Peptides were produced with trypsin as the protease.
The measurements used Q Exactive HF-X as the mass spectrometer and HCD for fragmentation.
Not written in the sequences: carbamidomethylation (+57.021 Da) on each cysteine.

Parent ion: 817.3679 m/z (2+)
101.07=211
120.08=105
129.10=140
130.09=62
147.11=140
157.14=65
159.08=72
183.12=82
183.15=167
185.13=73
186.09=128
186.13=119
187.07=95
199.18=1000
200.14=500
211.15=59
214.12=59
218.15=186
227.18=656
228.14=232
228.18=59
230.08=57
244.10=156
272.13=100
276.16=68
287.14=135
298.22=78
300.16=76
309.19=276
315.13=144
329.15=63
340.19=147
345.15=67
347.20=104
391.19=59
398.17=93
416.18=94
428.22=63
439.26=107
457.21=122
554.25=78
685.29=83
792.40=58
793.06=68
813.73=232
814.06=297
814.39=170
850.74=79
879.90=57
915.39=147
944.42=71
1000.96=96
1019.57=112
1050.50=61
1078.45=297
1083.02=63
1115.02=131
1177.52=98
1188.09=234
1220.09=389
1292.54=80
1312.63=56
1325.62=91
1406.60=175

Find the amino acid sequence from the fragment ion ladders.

In neutral form, the 2+ precursor at m/z 817.3679 has a mass of 1632.721 Da.

y series, C-terminal end first, starting from the mass of water plus a proton (19.018):
y1 147.11: +128.09 = K
y2 276.16: +129.05 = E
y3 391.19: +115.03 = D
y4 554.25: +163.06 = Y
y5 685.29: +131.04 = M
y7 915.39: +230.10 = a gap, perhaps E + T, or M + V
y8 1078.45: +163.06 = Y
y9 1177.52: +99.07 = V
y10 1292.54: +115.02 = D
y11 1406.60: +114.06 = N
Intact peptide (MH+) less the final y ion: 227.13 = a gap, perhaps A + R, or L/I + N, or Q + V

The b ladder begins at 1.007 (a proton) and is read from the N-terminus:
b2 228.14: +227.13 = a gap, perhaps A + R, or L/I + N, or Q + V
b4 457.21: +229.07 = a gap, perhaps D + N

Sequence with mass gaps: [gap 227.13]NDVY[gap 230.10]MYDEK.

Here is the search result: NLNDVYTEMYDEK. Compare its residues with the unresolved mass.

NL accounts for the 227.13 gap (calc. 227.127).
TE accounts for the 230.10 gap (calc. 230.090).
The peptide's calculated mass is 1632.698 Da.

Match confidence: 0.99
Ions assigned: a2 (200.14) | y8 (1078.45) | b2 (228.14) | y11 (1406.60) | y7 (915.39) | y1-H2O (129.10) | y1 (147.11) | b4 (457.21) | y9 (1177.52) | y5 (685.29) | y10 (1292.54) | y4 (554.25) | y2 (276.16) | NDV internal (329.15) | y1-NH3 (130.09) | y3 (391.19)